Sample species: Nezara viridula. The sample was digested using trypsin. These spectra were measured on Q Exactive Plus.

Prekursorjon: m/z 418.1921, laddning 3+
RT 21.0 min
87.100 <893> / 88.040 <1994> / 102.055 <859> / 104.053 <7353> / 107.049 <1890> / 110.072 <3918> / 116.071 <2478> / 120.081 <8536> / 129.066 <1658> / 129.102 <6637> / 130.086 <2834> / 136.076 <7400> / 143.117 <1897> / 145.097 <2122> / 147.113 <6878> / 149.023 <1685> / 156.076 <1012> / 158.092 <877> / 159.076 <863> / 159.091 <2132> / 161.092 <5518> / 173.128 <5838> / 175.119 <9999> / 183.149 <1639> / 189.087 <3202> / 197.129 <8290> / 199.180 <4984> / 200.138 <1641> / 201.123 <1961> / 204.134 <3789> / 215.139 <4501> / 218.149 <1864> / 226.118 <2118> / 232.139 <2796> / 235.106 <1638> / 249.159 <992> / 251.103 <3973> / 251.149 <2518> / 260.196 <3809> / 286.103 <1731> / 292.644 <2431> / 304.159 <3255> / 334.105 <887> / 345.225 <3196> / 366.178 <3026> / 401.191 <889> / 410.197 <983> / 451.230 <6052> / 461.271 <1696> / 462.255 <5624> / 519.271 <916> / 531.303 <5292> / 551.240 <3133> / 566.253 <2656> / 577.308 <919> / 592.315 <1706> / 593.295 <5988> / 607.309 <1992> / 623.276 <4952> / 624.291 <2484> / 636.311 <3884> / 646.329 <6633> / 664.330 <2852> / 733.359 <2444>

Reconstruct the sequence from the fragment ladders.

The neutral mass is 1251.554 Da for the 3+ precursor at m/z 418.1921.

We read the y series from the C-terminus, starting from water plus a proton (19.018):
y1 175.119: +156.101 = R
y2 304.159: +129.040 = E
y3 451.230: +147.071 = F
y4 566.253: +115.023 = D
y5 623.276: +57.023 = G
The gap from the last y ion to the whole peptide (MH+) is 629.29, which corresponds to a stretch that the mass alone does not identify

Series: b; read from: N-terminus; start: a proton (1.007):
b2 251.149: +250.142 = maybe H + L/I; order not shown
b3 366.178: +115.029 = D

b 366.178 plus y 623.276 differs from the neutral mass plus two protons by 264.12 = maybe T + Y; order not shown

Together the steps give <gap 250.142>D<gap 264.12>GDFER, with each open stretch written as its mass.

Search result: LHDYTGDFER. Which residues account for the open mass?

Gap 250.142 -> LH (250.143)
Gap 264.12 -> YT (264.111)
Whole peptide: calculated 1251.552 Da, measured 1251.554.

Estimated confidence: very high
Explained peaks:
  175.12 y1 +R
  304.16 y2 +E
  451.23 y3 +F
  226.12 y3++
  566.25 y4 +D
  623.28 y5 +G
  251.15 b2 +LH
  366.18 b3 +D
  158.09 y1-NH3
  88.04 immonium D
  102.06 immonium E
  110.07 immonium H
  120.08 immonium F
  136.08 immonium Y
Further peaks fit a co-eluting peptide: TSDWIGR, 2+, precursor 417.71. Ions: b2 189.09, y2 232.14, y3 345.23, y4 531.30, y5 646.33, y6 733.36